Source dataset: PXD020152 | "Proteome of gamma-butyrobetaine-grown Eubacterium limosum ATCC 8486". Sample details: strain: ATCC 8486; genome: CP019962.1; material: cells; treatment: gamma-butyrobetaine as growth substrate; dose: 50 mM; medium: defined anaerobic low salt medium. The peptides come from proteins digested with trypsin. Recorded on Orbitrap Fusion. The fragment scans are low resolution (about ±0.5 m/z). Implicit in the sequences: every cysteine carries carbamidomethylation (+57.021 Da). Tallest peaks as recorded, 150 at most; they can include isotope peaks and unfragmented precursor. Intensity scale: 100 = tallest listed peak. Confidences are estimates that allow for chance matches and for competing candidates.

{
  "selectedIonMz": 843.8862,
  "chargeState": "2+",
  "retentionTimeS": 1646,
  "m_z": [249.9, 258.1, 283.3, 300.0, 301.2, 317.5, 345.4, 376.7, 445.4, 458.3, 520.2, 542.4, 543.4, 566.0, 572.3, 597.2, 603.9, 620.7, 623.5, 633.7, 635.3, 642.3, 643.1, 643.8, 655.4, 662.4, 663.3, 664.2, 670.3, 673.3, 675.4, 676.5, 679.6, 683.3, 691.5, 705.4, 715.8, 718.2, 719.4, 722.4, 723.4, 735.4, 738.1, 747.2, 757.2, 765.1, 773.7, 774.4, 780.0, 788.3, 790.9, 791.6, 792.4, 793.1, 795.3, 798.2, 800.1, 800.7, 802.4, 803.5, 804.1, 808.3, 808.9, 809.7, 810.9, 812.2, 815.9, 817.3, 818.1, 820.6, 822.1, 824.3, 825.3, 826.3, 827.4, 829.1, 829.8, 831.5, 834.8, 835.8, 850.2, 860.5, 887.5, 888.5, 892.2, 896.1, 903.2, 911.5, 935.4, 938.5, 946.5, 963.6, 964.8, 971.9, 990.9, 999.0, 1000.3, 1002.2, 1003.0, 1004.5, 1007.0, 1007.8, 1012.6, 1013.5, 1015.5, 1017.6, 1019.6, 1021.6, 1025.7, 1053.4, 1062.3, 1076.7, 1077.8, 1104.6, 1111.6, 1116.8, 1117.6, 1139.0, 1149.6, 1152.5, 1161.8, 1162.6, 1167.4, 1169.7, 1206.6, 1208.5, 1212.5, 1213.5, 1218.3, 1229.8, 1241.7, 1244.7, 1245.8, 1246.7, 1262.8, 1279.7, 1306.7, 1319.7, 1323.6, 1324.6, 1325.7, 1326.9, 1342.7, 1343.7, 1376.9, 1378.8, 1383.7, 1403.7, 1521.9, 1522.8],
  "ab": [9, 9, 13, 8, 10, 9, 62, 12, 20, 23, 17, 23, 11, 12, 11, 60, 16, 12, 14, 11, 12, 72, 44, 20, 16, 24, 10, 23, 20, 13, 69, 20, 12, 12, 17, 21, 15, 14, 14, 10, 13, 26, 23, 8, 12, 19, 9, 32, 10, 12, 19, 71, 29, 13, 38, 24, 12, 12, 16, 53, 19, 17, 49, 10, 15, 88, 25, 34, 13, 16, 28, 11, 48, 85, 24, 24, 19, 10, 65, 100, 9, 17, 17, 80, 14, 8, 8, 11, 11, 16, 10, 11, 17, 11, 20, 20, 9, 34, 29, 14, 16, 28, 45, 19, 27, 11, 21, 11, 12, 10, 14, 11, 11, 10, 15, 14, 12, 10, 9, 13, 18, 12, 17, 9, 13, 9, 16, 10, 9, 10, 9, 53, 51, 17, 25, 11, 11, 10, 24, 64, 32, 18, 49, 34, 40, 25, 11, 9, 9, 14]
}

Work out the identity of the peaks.
- a(2), 283.3
- y(3), 345.4
- y(4), 458.3
- y(6), 675.4
- y(6) 13C, 676.5
- y(7), 774.4
- parent-H2O++, 834.8
- y(8), 888.5
- b(9), 1012.6
- b(9) 13C, 1013.5
- y(10), 1161.8
- y(11), 1262.8
- y(12), 1319.7
- b(12)-H2O, 1324.6
- b(12)-H2O 13C, 1325.7
- b(12), 1342.7
- b(12) 13C, 1343.7
- y(13), 1376.9
- b(14)-H2O or y(14)-NH3, 1522.8

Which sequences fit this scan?
M[+15.9949]YGGTCINVGCIPTK
Confidence: 0.99
Next best: none

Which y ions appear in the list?
y3, y4, y6, y7, y8, y10, y11, y12 and y13.